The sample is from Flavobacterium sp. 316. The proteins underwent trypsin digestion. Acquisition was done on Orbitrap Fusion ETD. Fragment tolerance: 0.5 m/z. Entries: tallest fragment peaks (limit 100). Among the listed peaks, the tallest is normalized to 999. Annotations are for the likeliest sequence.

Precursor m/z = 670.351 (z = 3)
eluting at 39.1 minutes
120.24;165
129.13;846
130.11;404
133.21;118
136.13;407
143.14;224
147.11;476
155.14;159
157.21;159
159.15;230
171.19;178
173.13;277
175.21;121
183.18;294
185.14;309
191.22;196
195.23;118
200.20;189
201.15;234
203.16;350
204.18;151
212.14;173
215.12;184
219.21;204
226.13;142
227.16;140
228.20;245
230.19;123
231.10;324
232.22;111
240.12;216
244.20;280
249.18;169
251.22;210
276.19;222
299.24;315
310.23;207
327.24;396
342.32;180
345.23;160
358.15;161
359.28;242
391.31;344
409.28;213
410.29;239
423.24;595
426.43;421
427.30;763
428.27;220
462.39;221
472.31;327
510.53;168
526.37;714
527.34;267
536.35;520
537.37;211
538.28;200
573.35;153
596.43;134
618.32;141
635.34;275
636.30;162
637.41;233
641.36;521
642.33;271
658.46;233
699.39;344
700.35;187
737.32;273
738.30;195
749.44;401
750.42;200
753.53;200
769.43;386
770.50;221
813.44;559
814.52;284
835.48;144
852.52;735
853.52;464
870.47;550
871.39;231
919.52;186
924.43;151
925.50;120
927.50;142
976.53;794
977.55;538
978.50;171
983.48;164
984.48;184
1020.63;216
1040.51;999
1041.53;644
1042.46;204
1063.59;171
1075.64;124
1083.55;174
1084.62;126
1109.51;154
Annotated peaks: nothing assigned
Peptide: unassigned